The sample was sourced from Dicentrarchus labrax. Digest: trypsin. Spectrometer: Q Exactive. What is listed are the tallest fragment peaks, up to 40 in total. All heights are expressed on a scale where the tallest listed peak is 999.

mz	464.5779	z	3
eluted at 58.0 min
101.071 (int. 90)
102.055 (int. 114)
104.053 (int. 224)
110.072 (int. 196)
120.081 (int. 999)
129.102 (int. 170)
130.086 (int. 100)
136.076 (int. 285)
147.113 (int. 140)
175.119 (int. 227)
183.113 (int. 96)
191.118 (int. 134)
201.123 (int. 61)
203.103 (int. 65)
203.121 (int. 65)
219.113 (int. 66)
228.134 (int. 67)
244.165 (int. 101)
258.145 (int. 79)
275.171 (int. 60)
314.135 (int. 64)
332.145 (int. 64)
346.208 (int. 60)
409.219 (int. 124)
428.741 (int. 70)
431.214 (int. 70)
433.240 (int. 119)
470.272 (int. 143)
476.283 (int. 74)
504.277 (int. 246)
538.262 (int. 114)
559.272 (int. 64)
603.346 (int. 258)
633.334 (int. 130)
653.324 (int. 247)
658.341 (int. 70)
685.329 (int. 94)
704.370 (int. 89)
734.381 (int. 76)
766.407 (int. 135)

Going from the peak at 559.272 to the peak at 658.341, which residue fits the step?
Gap: 99.069 | Match: valine (V) | Residue mass: 99.068

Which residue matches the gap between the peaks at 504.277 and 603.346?
The gap amounts to 99.069; the matching residue is valine (V) at residue mass 99.068.

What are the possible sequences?
TTEVQVMVASAQK - very high

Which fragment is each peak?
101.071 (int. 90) [imm Q]
102.055 (int. 114) [imm E]
104.053 (int. 224) [imm M]
110.072 (int. 196) [?]
120.081 (int. 999) [?]
129.102 (int. 170) [y1-H2O]
130.086 (int. 100) [y1-NH3]
136.076 (int. 285) [?]
147.113 (int. 140) [y1]
175.119 (int. 227) [?]
183.113 (int. 96) [?]
191.118 (int. 134) [?]
201.123 (int. 61) [?]
203.103 (int. 65) [b2]
203.121 (int. 65) [?]
219.113 (int. 66) [?]
228.134 (int. 67) [?]
244.165 (int. 101) [?]
258.145 (int. 79) [y2-NH3]
275.171 (int. 60) [y2]
314.135 (int. 64) [b3-H2O]
332.145 (int. 64) [b3]
346.208 (int. 60) [y3]
409.219 (int. 124) [?]
428.741 (int. 70) [?]
431.214 (int. 70) [b4]
433.240 (int. 119) [y4]
470.272 (int. 143) [?]
476.283 (int. 74) [?]
504.277 (int. 246) [y5]
538.262 (int. 114) [?]
559.272 (int. 64) [b5]
603.346 (int. 258) [y6]
633.334 (int. 130) [?]
653.324 (int. 247) [?]
658.341 (int. 70) [b6]
685.329 (int. 94) [?]
704.370 (int. 89) [?]
734.381 (int. 76) [y7]
766.407 (int. 135) [?]

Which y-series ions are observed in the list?
y1, y2, y3, y4, y5, y6 and y7.